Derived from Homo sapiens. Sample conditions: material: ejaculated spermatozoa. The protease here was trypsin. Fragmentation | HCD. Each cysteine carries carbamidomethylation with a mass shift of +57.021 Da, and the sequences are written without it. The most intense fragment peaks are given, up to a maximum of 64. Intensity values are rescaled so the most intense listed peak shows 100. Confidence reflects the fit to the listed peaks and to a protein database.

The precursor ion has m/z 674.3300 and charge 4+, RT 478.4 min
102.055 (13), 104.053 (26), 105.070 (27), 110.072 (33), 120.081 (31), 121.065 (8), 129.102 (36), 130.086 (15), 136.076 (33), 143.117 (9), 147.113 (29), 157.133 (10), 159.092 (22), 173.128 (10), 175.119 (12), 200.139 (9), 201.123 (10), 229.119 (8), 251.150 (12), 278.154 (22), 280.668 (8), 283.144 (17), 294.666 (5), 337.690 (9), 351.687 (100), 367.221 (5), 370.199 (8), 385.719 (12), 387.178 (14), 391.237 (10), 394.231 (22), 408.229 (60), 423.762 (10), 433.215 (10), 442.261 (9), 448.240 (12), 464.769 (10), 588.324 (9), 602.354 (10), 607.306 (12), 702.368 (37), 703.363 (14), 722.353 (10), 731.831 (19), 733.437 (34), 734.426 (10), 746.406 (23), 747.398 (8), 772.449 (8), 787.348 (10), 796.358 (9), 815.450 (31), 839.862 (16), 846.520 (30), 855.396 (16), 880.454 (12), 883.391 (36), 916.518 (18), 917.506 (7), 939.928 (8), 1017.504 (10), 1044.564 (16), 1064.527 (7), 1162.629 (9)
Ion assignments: 147.113 y1 +K, 278.154 y2 +M, 391.237 y3 +L, 880.454 y7, 731.831 y13++, 796.358 y14++ +E, 839.862 y15++ +S, 883.391 y16++ +S, 939.928 y17++ +L, 251.150 b2 +HL, 588.324 b5 +HSL, 294.666 b5++, 702.368 b6 +N, 351.687 b6++, 815.450 b7 +L, 408.229 b7++, 464.769 b8++ +L, 129.102 y1-H2O, 130.086 y1-NH3, 787.348 y14-H2O++, 370.199 b3-H2O, 229.119 b4-H2O++, 173.128 int(SL-CO), 201.123 int(SL), 102.055 immonium E, 104.053 immonium M, 110.072 immonium H, 120.081 immonium F
Putative peptide: HLHSLNLLSSEGGSDEHDINFLMK selected as M+1, probability 0.90
Mods: none | Monoisotopic mass: 2692.2915 Da | Protein match: Angiotensin-converting enzyme (ACE, P12821) | Protein positions: 1031-1054 | Precursor neutral mass: 2693.291 Da (M+1 peak) | Order not shown by the fragments: H1-L2, H3-L5, G12-H17, D18-F21